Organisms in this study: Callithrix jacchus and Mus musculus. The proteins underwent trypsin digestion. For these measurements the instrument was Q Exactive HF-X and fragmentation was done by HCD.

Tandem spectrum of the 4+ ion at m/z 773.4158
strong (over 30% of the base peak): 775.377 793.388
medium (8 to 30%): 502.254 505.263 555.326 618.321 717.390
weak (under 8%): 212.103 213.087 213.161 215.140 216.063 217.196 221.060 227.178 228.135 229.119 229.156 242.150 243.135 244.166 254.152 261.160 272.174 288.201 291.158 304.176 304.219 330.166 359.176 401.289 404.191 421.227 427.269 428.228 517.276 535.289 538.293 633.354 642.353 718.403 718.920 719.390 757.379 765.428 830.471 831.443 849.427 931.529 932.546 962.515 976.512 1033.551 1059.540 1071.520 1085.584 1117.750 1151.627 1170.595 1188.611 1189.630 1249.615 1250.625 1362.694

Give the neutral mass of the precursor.
The neutral mass is 3089.634 Da, from (m/z − 1.00728) × 4.

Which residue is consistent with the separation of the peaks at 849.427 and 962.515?
The observed gap, 113.088, agrees with the residue mass of leucine or isoleucine (L/I), 113.084.

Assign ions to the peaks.
m/z 404.19: y3 +NDR
m/z 517.28: y4 +L
m/z 618.32: y5 +T
m/z 717.39: y6 +V
m/z 830.47: y7 +I
m/z 931.53: y8 +T
m/z 1188.61: y10 +EQ
m/z 213.16: b2 +LV
m/z 633.35: b5 +EKY
m/z 849.43: b7 +ES
m/z 962.52: b8 +L
m/z 1033.55: b9 +A
m/z 1249.62: b11 +SE
m/z 1362.69: b12 +L
m/z 1170.60: y10-H2O
m/z 642.35: y11-H2O²⁺
m/z 330.17: int(ESL)
m/z 428.23: int(LQW)
m/z 1250.63: b11 iso1

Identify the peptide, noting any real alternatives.
LVEKYESLASELLQWIEQTIVTLNDR [99%]

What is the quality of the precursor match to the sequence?
From the calculated m/z, 773.4144, an error of +1.8 ppm follows.

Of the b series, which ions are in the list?
b2, b5, b7, b8, b9, b11 and b12.

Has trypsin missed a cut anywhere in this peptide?
1, after K4.

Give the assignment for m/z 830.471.
What appears at m/z 830.471 is y7, namely the last 7 residues (IVTLNDR), charge 1+.